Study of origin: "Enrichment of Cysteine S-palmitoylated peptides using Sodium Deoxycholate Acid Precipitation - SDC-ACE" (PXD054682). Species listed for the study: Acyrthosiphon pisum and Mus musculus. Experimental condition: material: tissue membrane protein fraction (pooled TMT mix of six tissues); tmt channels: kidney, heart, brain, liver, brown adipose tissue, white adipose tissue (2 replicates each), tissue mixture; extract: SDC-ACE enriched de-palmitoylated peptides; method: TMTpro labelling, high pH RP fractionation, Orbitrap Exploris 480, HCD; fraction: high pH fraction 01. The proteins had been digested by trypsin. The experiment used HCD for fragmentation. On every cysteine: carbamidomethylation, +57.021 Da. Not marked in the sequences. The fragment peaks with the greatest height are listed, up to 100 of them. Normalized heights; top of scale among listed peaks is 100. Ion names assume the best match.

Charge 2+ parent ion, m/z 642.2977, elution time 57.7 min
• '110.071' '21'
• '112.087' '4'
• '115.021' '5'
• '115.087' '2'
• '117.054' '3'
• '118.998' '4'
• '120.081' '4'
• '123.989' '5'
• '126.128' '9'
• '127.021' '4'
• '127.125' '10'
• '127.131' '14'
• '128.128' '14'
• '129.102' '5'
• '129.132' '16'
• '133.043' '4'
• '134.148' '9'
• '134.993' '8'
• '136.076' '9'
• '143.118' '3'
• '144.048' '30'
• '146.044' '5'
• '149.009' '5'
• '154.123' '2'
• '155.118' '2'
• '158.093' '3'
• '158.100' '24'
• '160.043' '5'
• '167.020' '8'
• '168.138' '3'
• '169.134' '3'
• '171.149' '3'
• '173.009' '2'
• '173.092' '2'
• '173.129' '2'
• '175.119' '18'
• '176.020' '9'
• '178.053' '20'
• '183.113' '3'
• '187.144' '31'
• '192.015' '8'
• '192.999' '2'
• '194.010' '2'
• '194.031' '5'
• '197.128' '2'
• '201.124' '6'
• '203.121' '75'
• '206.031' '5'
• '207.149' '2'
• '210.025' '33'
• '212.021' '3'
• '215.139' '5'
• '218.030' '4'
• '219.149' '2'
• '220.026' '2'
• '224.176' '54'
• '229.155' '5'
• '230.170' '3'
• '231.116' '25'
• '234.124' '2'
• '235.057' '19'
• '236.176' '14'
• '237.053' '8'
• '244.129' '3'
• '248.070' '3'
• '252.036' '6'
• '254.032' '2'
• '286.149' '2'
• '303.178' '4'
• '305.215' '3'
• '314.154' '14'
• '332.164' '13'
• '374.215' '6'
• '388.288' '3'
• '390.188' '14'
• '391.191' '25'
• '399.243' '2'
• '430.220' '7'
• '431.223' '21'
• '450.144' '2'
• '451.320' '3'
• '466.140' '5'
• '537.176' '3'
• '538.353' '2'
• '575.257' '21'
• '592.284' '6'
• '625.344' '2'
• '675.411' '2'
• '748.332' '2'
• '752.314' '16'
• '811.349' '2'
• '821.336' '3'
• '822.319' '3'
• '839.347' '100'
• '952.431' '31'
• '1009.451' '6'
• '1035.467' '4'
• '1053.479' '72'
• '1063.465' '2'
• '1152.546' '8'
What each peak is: 175.119 (y1 +R), 303.178 (y3 +GA), 374.215 (y4 +A), 592.284 (y5 +W[+31.9898]), 752.314 (y6 +C), 839.347 (y7 +S), 952.431 (y8 +I), 1053.479 (y9 +T), 1152.546 (y10 +V), 231.116 (b2 +MV), 332.164 (b3 +T), 158.093 (y1-NH3), 286.149 (y3-NH3), 575.257 (y5-NH3), 821.336 (y7-H2O), 822.319 (y7-NH3), 1035.467 (y9-H2O), 314.154 (b3-H2O), 203.121 (a2), 173.129 (int(VT-CO)), 183.113 (int(VT-H2O)), 187.144 (int(TI-CO)), 197.128 (int(TI-H2O)), 201.124 (int(VT)), 215.139 (int(TI)), 248.070 (int(SC)), 450.144 (int(CW[+31.9898]A)), 466.140 (int(SCW[+31.9898])), 537.176 (int(SCW[+31.9898]A)), 112.087 (immonium R-NH3), 133.043 (immonium C(cam))
Potential peptides:
1. MVTISCW[+31.9898]AGAR - 90%
Chemical formula: C53H86N16O17S2
Error: +0.8 ppm
Matched intensity: 48%
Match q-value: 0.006
Species: Mus musculus
Observed mass: 1282.581 Da
Order taken from the database: G9-A10